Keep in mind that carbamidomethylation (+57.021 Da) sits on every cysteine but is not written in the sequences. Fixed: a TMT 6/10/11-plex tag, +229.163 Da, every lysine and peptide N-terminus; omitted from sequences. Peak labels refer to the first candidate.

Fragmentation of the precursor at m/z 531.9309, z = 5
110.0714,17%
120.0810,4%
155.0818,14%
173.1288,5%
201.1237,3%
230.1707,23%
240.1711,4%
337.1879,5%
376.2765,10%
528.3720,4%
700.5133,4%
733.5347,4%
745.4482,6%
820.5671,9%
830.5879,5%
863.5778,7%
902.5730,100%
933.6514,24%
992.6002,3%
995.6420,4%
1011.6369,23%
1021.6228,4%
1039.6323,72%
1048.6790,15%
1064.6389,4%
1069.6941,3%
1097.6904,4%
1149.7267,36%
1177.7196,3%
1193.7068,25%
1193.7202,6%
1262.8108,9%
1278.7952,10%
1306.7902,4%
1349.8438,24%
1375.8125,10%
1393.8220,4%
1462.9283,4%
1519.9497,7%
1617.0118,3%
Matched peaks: 110.0714 is Imm-H; 155.0818 is internal-PG; 173.1288 is internal-IS-CO; 201.1237 is internal-IS; 230.1707 is intact tag; 376.2765 is y1; 700.5133 is b2; 733.5347 is y2; 745.4482 is b10-NH3^2; 820.5671 is y3; 902.5730 is b4; 933.6514 is y4; 1011.6369 is a5; 1021.6228 is b5-H2O; 1039.6323 is b5; 1048.6790 is y5; 1149.7267 is y6; 1193.7068 is b7; 1262.8108 is y7; 1278.7952 is a8; 1306.7902 is b8; 1349.8438 is y8; 1375.8125 is b9-H2O; 1393.8220 is b9; 1462.9283 is y9; 1519.9497 is y10; 1617.0118 is y11
Best hit: IKSDHPGISITDLSKK
Certainty: 99%
Next best: none found
PTMs: only the fixed ones | Chemical formula: C108[13C]16H211N25[15N]4O33 | Calculated mass: 2654.6142 Da | Error: +1.5 ppm | Bonds covered: 13 of 15 | Precursor neutral mass: 2654.618 Da | Residues whose order the peaks leave open: I1-K2, S3-D4

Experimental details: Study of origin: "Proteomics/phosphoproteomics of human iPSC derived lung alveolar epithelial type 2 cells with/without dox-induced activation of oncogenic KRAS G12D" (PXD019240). The sample was prepared from Homo sapiens. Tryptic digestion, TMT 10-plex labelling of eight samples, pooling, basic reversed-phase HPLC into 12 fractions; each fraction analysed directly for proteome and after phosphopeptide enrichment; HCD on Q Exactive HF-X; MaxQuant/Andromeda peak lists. Conditions of this sample: strain: iPSC line with NKX2-1 GFP and SFTPC tdTomato reporters; material: iPSC-derived alveolar epithelial type 2 cells; genotype: doxycycline-inducible KRAS G12D in AAVS1; extract: whole proteome; tmt mix: doxycycline vs vehicle. The peptides come from proteins digested with trypsin. Spectrometer: Q Exactive HF-X. Fragment m/z values are singly charged equivalents where a charge could be assigned, and as recorded otherwise.